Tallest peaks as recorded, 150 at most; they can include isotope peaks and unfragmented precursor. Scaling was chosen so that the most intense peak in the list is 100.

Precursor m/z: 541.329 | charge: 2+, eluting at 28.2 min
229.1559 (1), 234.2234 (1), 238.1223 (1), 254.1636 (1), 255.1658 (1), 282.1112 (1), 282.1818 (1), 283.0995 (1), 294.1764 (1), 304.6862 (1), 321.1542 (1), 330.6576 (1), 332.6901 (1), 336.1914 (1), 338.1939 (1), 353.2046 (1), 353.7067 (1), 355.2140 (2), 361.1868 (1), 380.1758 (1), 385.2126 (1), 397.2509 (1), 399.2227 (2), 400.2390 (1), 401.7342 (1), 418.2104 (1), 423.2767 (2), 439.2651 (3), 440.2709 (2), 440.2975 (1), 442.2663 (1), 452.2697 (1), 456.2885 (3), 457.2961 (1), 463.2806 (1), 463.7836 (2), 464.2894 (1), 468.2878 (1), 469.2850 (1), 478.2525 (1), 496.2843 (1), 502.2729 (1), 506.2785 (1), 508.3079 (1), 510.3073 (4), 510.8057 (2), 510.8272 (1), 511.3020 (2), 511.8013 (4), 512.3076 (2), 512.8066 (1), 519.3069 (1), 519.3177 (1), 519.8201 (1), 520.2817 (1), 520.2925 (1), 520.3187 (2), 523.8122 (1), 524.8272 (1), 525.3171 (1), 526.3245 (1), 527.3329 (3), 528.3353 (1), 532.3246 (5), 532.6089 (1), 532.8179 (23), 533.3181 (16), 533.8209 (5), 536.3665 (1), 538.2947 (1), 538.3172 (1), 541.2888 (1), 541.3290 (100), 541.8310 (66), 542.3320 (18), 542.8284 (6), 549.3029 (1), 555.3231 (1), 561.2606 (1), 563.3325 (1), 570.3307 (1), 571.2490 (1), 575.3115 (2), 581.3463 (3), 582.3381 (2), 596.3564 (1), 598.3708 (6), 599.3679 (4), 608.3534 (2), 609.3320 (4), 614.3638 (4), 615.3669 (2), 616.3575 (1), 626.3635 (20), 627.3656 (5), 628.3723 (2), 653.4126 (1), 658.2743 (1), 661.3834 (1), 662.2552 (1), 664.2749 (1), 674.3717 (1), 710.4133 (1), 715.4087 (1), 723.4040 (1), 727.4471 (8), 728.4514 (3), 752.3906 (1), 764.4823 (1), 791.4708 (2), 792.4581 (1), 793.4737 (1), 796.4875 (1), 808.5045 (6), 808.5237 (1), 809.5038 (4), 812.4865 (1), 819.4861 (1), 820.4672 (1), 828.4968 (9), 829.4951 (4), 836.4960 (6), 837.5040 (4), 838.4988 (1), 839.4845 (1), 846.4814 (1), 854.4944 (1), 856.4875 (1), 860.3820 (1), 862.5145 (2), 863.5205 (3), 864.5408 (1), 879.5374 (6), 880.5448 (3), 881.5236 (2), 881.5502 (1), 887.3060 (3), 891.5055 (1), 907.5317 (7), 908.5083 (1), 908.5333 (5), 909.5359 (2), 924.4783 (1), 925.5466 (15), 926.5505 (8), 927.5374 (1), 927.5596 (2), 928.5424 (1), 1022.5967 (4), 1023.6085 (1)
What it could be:
#1 RPTLSAPLAR - confident
Explained intensity: 80%
Bond coverage: 9 of 9
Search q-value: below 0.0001
Species: Homo sapiens
Stretches of unproven order: none
Peak annotations:
b_2 254.1636
int APL 282.1818
b_7-H2O 2+ 353.2046
b_7-H2O 2+ isotope 353.7067
b_3 355.2140
int PTLS 399.2227
y_4-NH3 439.2651
y_4-NH3 isotope 440.2709
a_4 440.2975
y_4 456.2885
y_4 isotope 457.2961
y_9 2+ 463.2806
b_4 468.2878
y_5-NH3 510.3073
y_5 527.3329
y_5 isotope 528.3353
parent-H2O 2+ 532.3246
parent-NH3 2+ 532.8179
parent-NH3 2+ isotope 533.3181
parent-NH3 2+ 2nd isotope 533.8209
b_5-NH3 538.2947
parent 2+ 541.3290
parent 2+ isotope 541.8310
parent 2+ 2nd isotope 542.3320
parent 2+ 3rd isotope 542.8284
b_5 555.3231
y_6-H2O 596.3564
a_6 598.3708
b_6-H2O 608.3534
b_6-NH3 609.3320
y_6 614.3638
y_6 isotope 615.3669
b_6 626.3635
b_6 isotope 627.3656
b_6 2nd isotope 628.3723
y_7-NH3 710.4133
b_7 723.4040
y_7 727.4471
y_7 isotope 728.4514
a_8 808.5045
a_8 isotope 809.5038
b_8-NH3 819.4861
y_8 828.4968
y_8 isotope 829.4951
b_8 836.4960
b_8 isotope 837.5040
a_9 879.5374
a_9 isotope 880.5448
a_9 2nd isotope 881.5502
b_9 907.5317
y_9-NH3 908.5083
b_9 isotope 908.5333
b_9 2nd isotope 909.5359
y_9 925.5466
y_9 isotope 926.5505
y_9 2nd isotope 927.5596

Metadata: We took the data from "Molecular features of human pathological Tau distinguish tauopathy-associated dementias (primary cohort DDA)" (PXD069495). Sample species: Homo sapiens. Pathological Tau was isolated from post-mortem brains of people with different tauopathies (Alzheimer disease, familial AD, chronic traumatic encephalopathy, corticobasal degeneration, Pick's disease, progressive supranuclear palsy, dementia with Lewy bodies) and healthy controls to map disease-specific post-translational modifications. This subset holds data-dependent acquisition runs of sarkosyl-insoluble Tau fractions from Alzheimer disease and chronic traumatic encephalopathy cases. Conditions of this sample: material: cerebral cortex; clinical group: Alzheimer disease; extract: sarkosyl-insoluble fraction. The digestion used trypsin. The peptides were measured on timsTOF Pro.